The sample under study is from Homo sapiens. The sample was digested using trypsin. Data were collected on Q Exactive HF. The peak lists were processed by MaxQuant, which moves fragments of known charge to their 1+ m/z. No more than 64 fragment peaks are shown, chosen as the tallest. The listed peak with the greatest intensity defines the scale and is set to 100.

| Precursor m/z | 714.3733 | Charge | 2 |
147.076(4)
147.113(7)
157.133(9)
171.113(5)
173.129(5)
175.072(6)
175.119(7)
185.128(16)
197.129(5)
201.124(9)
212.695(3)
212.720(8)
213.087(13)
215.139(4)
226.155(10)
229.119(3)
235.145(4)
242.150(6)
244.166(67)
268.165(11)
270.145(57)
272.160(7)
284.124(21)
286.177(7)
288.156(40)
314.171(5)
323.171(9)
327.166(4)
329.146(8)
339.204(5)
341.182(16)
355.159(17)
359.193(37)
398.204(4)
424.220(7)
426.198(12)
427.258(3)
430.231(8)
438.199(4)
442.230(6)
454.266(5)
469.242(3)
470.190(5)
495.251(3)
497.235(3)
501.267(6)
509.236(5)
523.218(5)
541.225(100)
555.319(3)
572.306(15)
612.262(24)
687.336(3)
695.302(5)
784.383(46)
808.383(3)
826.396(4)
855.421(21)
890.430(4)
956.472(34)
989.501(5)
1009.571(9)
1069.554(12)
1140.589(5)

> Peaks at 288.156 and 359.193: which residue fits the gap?
A residue mass of 71.037, that of alanine (A), matches the observed gap of 71.037.

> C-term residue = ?
The residue is lysine (K).

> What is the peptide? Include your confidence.
SSIALTAPDAAADPK
Conf.: secure, 99%
Other possibilities: n/a

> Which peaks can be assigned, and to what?
147.113 y1+, 244.166 y2+, 430.231 y4+, 501.267 y5+, 572.306 y6+, 687.336 y7+, 784.383 y8+, 855.421 y9+, 956.472 y10+, 1140.589 y12+, 175.072 b2+, 288.156 b3+, 359.193 b4+, 1069.554 b12+, 226.155 y2-H2O+, 270.145 b3-H2O+, 341.182 b4-H2O+, 454.266 b5-H2O+, 555.319 b6-H2O+, 147.076 a2+, 157.133 int(IA-CO), 173.129 int(SI-CO), 185.128 int(IA), 197.129 int(LT-H2O), 201.124 int(SI), 213.087 int(PD), 215.139 int(LT), 268.165 int(ALT-H2O), 272.160 int(SIA), 284.124 int(APD), 286.177 int(ALT), 329.146 int(DAAA), 355.159 int(APDA), 426.198 int(PDAAA), 541.225 int(PDAAAD)

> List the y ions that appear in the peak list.
y1, y2, y4, y5, y6, y7, y8, y9, y10 and y12.